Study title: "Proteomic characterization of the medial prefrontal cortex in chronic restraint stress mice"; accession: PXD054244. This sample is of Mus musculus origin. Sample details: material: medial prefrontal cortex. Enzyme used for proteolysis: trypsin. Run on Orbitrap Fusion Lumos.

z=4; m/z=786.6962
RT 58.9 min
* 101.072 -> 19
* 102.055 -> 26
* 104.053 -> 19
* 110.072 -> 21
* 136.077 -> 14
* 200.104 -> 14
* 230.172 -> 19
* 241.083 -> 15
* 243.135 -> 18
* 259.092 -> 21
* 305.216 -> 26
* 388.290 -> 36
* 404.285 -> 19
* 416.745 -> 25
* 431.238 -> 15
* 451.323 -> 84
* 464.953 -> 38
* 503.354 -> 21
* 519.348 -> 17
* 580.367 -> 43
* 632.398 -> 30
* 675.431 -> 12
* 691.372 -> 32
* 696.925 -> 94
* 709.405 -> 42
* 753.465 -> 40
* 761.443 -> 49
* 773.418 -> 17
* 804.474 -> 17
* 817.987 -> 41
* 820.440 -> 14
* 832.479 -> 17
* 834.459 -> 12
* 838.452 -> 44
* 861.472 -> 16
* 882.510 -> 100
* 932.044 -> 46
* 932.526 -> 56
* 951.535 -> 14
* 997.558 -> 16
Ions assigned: {"101.072": "imm. Q", "102.055": "imm. E", "104.053": "imm. M", "200.104": "AQ internal", "241.083": "EE-18 internal", "243.135": "LE internal", "259.092": "EE internal", "305.216": "tag ion", "404.285": "b1", "451.323": "y1", "503.354": "b2", "580.367": "y2", "632.398": "b3", "696.925": "b7(2+)", "709.405": "y3", "753.465": "b8(2+)", "761.443": "b4", "817.987": "b9(2+)", "820.440": "y4-18", "832.479": "b5", "838.452": "y4", "882.510": "b10(2+)", "932.044": "b11(2+)", "951.535": "y5", "997.558": "b12(2+)"}
Rank 1: [TMTpro]-VVEEAQK[TMTpro]LEEVMAQLEEEK[TMTpro]
Confidence: 90%
Calculated mass: 3142.7253 Da
Mass error: +9.7 ppm
Explained intensity: 72%
Taxon: Mus musculus
Observed mass: 3142.756 Da
Order taken from the database: Q6-K7, A13-Q14